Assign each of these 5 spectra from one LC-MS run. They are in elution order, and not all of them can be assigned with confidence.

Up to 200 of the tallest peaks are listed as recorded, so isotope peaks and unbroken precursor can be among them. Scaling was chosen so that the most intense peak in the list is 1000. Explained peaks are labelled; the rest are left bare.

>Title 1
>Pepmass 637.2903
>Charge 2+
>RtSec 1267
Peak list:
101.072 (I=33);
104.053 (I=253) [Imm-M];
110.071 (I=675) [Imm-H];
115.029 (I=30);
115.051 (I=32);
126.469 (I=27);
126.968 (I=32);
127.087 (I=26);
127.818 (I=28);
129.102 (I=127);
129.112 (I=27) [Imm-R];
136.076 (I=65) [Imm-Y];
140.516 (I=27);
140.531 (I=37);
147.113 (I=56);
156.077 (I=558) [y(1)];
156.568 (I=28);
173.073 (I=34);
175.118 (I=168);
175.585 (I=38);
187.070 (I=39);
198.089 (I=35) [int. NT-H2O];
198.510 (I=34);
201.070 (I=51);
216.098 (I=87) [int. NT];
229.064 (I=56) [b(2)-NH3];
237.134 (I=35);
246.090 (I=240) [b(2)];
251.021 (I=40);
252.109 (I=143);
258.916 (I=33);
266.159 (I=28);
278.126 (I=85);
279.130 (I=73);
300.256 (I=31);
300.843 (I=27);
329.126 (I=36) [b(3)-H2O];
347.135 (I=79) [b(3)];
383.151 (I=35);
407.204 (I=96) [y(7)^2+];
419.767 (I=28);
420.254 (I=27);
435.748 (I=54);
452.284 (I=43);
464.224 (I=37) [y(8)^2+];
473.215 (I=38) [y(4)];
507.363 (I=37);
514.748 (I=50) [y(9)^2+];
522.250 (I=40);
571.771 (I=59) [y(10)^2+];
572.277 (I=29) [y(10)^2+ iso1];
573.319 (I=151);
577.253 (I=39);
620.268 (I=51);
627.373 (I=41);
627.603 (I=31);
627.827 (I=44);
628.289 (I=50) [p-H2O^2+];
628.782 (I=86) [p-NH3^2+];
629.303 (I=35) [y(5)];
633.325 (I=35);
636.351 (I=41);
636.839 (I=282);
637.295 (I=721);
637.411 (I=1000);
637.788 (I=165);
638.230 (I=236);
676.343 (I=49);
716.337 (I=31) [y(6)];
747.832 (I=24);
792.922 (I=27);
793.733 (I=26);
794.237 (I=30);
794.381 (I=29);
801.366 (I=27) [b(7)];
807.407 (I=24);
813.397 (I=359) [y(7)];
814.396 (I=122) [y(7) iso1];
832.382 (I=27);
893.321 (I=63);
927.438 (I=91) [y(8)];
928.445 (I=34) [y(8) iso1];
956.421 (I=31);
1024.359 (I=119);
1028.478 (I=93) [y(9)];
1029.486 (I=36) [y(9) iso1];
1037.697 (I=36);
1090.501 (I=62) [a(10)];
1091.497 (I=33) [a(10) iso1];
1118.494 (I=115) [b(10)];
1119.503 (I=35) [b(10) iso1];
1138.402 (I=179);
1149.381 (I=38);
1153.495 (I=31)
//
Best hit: MNTNPSRGPYH [almost certain]

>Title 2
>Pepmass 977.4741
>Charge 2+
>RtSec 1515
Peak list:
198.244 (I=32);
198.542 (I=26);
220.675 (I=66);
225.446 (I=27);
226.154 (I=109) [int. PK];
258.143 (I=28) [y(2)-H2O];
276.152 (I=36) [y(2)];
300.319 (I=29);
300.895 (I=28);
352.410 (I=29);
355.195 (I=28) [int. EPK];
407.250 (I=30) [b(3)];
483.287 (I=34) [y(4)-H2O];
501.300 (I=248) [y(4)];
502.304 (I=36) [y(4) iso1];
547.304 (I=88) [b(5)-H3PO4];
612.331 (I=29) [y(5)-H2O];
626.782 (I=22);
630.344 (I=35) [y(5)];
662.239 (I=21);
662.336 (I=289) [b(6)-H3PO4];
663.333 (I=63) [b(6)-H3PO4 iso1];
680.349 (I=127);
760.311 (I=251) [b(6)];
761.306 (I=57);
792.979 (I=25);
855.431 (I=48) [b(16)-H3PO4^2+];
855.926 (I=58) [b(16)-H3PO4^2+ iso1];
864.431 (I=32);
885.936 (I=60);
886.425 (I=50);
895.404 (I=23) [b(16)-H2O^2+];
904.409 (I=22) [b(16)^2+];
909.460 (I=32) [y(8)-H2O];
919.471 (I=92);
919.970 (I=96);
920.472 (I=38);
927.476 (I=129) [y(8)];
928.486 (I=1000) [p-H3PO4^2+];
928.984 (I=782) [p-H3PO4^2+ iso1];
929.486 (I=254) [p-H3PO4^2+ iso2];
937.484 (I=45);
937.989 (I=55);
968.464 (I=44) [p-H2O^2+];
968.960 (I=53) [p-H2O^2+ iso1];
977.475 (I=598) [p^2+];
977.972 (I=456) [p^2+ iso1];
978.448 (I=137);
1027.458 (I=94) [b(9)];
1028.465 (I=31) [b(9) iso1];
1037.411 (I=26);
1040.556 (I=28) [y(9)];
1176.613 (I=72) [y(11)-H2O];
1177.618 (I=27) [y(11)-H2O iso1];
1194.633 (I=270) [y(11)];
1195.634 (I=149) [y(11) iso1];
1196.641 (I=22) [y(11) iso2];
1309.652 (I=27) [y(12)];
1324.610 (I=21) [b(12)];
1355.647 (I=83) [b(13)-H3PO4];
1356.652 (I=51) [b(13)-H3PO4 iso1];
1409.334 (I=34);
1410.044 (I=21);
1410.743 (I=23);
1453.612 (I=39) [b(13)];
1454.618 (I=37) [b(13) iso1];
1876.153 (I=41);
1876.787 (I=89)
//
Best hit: IHRAS(+79.97)DPGLPAEEPKEK [almost certain]

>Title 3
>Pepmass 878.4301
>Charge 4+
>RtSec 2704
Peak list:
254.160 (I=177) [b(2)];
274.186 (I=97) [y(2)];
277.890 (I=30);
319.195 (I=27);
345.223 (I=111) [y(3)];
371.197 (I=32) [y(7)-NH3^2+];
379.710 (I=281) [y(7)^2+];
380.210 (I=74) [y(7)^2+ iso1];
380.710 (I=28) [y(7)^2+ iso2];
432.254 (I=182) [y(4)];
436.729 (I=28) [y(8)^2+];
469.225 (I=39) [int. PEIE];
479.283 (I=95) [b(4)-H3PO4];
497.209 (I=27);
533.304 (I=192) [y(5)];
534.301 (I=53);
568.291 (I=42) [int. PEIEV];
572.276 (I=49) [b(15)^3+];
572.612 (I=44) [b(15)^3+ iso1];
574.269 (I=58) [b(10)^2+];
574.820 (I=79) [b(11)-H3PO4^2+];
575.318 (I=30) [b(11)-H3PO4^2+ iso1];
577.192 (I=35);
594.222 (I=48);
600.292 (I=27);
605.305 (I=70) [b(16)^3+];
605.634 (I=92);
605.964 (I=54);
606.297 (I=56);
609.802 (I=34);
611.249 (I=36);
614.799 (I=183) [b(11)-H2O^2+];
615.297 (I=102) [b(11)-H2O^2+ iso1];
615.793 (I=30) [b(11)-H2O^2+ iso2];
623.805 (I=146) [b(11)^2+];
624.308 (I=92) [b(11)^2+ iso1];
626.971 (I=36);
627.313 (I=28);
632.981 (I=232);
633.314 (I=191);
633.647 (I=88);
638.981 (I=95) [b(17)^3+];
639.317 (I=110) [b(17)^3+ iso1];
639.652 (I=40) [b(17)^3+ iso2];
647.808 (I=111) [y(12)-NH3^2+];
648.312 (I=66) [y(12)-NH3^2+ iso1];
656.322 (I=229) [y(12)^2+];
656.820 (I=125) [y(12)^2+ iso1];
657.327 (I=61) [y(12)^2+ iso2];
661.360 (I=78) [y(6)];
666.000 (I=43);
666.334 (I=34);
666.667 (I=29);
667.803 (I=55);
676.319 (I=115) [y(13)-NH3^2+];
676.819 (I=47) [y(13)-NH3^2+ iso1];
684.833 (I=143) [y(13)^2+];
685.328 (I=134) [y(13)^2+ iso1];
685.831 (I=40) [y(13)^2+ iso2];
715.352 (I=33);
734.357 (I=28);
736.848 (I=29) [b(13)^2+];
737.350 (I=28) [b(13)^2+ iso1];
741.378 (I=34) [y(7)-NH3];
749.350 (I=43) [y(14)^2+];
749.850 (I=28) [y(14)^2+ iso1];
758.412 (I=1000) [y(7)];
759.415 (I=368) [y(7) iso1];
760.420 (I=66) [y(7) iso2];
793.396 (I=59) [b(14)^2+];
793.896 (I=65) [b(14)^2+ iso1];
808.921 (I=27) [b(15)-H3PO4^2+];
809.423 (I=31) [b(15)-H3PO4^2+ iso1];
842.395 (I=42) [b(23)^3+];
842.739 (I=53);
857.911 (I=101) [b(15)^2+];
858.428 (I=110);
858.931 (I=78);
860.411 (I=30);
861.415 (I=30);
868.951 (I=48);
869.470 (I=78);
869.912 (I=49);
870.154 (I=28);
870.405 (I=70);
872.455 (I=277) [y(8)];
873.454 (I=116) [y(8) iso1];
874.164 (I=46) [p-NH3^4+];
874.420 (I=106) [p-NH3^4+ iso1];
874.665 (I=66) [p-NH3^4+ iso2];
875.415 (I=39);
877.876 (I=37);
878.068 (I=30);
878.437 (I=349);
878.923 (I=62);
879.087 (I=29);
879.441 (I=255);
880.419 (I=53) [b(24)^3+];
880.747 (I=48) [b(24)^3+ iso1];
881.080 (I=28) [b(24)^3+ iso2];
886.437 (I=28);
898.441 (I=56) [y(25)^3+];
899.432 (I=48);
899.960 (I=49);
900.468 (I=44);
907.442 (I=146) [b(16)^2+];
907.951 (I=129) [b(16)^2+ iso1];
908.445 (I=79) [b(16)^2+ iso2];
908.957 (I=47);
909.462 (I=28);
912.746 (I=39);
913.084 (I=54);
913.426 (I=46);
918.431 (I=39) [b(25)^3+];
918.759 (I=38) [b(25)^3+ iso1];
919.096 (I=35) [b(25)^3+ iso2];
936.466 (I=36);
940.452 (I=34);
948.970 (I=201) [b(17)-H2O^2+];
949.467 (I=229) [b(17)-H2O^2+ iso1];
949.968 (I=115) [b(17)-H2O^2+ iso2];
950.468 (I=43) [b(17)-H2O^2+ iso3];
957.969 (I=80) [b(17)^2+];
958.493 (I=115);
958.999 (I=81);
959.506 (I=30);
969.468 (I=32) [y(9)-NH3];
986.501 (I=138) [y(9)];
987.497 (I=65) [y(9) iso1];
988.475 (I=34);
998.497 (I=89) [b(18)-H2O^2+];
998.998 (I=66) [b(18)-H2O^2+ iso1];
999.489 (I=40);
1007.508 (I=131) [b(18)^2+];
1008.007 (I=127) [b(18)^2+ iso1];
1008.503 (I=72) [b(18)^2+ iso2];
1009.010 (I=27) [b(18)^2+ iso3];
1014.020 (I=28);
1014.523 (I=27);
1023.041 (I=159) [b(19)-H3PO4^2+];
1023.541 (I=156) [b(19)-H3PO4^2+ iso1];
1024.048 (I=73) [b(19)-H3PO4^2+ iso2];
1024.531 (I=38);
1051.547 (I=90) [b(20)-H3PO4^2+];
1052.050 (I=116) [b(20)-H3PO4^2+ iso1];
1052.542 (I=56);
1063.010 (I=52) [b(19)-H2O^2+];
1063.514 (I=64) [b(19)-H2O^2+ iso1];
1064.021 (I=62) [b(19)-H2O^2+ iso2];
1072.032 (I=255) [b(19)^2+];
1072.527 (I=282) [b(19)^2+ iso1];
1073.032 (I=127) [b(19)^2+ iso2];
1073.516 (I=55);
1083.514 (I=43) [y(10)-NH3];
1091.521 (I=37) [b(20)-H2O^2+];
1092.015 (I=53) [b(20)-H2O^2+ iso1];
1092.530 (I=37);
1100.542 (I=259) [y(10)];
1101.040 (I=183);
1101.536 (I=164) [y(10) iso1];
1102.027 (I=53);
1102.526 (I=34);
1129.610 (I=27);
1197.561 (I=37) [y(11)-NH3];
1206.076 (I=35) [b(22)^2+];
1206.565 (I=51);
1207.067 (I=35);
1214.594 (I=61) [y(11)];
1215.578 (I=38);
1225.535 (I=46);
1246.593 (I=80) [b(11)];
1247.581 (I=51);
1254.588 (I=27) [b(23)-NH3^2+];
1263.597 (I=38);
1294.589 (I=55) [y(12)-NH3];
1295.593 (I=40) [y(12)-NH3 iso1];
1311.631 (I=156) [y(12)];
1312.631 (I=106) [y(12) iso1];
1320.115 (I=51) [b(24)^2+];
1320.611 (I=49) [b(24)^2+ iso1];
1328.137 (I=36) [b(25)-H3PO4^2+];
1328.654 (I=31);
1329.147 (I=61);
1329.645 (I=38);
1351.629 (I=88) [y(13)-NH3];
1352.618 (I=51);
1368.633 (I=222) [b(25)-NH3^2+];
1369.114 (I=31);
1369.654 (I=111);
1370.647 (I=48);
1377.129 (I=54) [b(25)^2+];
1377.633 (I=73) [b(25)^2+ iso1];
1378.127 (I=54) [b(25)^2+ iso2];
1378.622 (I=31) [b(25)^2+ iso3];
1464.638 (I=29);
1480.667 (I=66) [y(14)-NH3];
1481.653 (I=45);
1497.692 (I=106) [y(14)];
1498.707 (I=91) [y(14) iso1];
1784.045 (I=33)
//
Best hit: RPRS(+79.97)PGSNSKVPEIEVTVEGPNNNNPQTSAVR [about even]; or RPRSPGSNS(+79.97)KVPEIEVTVEGPNNNNPQTSAVR [less likely]; or RPRSPGS(+79.97)NSKVPEIEVTVEGPNNNNPQTSAVR [less likely]

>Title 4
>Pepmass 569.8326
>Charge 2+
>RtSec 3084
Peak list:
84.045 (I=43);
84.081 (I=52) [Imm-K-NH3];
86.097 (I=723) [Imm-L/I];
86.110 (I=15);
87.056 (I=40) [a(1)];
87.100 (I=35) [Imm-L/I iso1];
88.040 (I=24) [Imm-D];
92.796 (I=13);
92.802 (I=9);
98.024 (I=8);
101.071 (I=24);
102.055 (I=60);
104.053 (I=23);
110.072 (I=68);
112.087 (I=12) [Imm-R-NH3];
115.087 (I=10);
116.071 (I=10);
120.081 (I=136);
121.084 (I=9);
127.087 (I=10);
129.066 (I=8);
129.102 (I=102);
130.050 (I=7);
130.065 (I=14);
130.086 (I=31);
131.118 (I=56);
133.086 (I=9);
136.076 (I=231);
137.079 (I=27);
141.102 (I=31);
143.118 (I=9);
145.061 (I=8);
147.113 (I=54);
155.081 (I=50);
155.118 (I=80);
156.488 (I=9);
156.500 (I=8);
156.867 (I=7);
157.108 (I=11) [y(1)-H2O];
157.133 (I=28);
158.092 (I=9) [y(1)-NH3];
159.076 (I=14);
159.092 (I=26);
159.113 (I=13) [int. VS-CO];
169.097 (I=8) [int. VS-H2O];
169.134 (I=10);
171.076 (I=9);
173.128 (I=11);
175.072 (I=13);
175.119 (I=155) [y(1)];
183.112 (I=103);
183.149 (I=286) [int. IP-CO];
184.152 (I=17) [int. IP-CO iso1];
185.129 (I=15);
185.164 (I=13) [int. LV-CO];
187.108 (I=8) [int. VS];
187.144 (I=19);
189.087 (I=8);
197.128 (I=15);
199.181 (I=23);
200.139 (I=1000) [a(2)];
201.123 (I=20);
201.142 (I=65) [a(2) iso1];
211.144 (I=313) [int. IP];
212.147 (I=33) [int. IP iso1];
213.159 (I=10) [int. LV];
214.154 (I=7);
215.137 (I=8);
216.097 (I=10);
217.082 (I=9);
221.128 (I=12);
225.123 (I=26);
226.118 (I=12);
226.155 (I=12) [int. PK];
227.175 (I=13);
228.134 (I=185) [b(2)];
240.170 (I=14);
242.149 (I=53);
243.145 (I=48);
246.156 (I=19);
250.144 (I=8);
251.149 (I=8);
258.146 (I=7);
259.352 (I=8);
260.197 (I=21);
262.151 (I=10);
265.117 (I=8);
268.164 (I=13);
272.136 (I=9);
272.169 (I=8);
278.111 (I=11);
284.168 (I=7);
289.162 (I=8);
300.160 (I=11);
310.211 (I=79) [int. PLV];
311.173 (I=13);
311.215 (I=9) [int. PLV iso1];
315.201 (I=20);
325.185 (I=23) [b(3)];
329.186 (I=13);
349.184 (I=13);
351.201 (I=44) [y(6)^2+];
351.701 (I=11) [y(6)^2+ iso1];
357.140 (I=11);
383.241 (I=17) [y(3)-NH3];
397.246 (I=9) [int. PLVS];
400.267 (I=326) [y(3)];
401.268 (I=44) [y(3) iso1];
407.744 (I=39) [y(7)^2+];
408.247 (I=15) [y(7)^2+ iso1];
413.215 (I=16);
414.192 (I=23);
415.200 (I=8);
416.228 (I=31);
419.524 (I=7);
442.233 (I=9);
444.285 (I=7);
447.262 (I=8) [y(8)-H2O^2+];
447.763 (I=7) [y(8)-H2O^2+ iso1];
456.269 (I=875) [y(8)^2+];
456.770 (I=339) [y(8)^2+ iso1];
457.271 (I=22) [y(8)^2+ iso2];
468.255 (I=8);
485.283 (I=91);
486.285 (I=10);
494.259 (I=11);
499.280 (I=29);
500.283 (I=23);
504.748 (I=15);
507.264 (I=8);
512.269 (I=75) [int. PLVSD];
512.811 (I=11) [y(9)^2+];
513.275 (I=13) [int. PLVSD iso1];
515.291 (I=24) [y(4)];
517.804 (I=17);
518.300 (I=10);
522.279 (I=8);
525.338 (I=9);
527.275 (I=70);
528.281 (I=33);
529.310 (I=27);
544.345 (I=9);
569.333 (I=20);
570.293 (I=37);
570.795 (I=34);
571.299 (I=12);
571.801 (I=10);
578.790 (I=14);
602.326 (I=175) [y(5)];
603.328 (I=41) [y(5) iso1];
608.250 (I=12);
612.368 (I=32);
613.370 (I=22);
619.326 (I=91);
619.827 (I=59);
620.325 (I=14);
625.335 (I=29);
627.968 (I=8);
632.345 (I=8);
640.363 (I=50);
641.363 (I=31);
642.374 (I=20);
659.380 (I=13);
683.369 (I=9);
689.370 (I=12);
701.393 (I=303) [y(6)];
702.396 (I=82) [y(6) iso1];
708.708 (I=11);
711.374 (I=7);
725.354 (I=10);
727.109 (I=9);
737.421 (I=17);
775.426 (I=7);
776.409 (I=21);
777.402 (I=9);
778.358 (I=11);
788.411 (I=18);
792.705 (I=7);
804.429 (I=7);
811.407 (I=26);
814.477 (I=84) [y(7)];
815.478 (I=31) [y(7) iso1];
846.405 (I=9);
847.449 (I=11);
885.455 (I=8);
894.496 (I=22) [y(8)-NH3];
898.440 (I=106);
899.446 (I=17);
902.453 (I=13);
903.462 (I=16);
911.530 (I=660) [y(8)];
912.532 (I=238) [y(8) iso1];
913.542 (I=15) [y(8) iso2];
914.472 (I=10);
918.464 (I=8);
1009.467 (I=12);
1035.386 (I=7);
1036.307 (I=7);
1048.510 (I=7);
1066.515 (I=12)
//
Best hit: NIPLVSDPKR [almost certain]

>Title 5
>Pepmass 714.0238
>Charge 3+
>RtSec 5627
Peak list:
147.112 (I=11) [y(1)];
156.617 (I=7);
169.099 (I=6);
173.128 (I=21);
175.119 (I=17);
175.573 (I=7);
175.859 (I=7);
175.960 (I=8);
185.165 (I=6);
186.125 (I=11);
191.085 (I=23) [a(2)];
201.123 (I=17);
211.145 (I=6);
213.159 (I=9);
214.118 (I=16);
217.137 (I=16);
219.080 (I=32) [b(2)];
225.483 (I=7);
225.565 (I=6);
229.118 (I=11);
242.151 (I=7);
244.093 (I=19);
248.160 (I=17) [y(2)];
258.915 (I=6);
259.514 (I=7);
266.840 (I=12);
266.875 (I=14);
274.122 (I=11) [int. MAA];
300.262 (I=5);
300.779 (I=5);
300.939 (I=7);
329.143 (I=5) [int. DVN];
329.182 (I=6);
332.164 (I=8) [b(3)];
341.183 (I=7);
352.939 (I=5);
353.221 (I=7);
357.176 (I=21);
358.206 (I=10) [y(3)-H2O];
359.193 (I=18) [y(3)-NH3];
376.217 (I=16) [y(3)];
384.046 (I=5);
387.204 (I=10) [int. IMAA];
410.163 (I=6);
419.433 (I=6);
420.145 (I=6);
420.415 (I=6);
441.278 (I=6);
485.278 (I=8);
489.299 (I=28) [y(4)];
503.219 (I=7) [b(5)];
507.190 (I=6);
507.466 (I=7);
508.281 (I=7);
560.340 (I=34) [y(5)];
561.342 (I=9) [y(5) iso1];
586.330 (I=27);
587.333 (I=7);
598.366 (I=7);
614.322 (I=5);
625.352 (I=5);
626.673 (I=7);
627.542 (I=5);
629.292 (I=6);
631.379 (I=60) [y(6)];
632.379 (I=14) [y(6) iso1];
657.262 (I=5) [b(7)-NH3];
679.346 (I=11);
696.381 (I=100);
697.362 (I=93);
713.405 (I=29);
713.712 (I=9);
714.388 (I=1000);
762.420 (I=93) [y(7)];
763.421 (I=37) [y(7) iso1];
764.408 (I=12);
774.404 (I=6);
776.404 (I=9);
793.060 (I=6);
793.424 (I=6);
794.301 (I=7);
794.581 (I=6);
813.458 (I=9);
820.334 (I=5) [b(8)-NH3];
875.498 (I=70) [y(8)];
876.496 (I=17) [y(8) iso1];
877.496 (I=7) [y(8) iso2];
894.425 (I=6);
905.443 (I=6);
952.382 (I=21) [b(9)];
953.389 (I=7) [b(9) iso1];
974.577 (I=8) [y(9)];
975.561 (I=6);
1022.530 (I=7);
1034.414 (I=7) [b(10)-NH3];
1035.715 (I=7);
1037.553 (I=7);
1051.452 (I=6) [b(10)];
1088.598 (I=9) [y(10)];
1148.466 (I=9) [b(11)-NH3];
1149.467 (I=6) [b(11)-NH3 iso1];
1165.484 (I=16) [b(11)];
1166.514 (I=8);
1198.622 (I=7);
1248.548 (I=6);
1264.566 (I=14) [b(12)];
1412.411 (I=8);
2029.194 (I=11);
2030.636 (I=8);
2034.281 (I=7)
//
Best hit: SMLGNGNYDVNVIMAALQTK as its M+1 isotope [almost certain]

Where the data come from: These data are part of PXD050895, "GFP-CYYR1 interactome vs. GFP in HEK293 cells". This sample is of Homo sapiens origin. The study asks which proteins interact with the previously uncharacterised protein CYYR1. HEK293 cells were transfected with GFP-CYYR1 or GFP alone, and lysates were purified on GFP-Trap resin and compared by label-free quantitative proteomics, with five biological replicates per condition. Digest: trypsin. Instrument: Q Exactive HF-X (fragmentation by HCD).